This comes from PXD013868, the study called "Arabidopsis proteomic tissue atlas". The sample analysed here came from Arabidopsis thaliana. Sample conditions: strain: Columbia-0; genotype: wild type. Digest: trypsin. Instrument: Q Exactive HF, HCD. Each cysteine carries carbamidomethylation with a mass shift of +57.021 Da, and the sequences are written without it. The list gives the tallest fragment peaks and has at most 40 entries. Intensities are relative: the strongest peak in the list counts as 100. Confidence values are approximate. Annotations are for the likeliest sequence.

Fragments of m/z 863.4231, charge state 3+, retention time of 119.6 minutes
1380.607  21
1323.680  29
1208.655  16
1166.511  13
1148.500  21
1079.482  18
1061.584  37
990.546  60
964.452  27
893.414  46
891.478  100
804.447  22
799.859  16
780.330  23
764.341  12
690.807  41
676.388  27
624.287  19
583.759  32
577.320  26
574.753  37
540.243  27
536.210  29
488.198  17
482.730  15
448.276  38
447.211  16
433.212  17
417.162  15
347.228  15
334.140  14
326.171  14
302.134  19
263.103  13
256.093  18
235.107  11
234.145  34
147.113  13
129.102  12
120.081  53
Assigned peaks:
ion	m/z
y1 +K	147.113
y2 +S	234.145
y3 +L	347.228
y4 +T	448.276
y5 +E	577.320
y6 +V	676.388
y7 +Q	804.447
y8 +S	891.478
y9 +V	990.546
y10 +A	1061.584
y11 +F	1208.655
y12 +D	1323.680
b5	536.210
b7 +PF	780.330
b8 +I	893.414
b8^2	447.211
b9 +A	964.452
b9^2	482.730
b10 +D	1079.482
b10^2	540.243
b11 +S	1166.511
b11^2	583.759
b13 +VD	1380.607
b13^2	690.807
b14^2 +F	764.341
b15^2 +A	799.859
y1-H2O	129.102
b11-H2O	1148.500
b11-H2O^2	574.753
b12-H2O^2	624.287
internal DF-CO	235.107
internal DF	263.103
internal DSV	302.134
internal DFA	334.140
internal DSVD	417.162
imm. F	120.081
Candidates, best first:
#1 DGPHEPFIADSVDFAVSQVETLSK, secure, 99%
Modifications: none; Calculated monoisotopic mass: 2587.2442 Da; Precursor error: +1.3 ppm; Share of listed intensity explained: 94%; Backbone bonds with an ion: 18 of 23; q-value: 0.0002; Observed mass: 2587.247 Da; Order taken from the database: D1-E5, P6-F7